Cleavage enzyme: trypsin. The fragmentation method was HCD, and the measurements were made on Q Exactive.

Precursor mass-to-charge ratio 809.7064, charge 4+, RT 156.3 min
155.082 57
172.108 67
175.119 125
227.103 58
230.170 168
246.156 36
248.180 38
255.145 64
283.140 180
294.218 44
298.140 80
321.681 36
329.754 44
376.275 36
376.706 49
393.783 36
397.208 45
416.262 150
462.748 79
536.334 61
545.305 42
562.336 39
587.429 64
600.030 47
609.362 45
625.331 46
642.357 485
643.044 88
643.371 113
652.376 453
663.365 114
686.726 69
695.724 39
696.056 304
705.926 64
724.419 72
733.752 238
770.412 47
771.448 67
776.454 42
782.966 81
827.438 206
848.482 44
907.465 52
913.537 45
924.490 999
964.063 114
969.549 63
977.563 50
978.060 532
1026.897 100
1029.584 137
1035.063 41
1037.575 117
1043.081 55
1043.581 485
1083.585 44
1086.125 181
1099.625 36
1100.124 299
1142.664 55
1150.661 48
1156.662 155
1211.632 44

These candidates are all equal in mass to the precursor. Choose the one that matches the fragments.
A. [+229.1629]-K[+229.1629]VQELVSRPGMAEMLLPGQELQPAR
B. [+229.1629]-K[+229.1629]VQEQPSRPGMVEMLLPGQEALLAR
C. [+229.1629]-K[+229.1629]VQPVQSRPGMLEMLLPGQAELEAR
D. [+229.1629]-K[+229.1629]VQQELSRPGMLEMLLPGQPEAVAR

Option D: [+229.1629]-K[+229.1629]VQQELSRPGMLEMLLPGQPEAVAR. b and y ions matched to peaks: 6 for A, 7 for B, 6 for C and 26 for D.

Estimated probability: 0.99
Peak assignments:
internal-PG: 155.082
y1: 175.119
internal-PE: 227.103
tag ion: 230.170
y2: 246.156
internal-PGQ: 283.140
b1++: 294.218
internal-PEA: 298.140
y6++: 321.681
y7-H2O++: 376.706
internal-PEAV: 397.208
y4: 416.262
y9++: 462.748
b5++: 536.334
y5: 545.305
b1: 587.429
b12+++: 609.362
y6-NH3: 625.331
y6: 642.357
b13+++: 652.376
b14+++: 696.056
b8-NH3++: 705.926
b15+++: 733.752
y7: 770.412
b16+++: 771.448
b10-NH3++: 782.966
y8: 827.438
b11-NH3++: 848.482
y9-NH3: 907.465
b12++: 913.537
y9: 924.490
b13-NH3++: 969.549
b13++: 978.060
b14-NH3++: 1035.063
y10: 1037.575
b14++: 1043.581
b15++: 1100.124
y11: 1150.661
b16++: 1156.662
y22++: 1211.632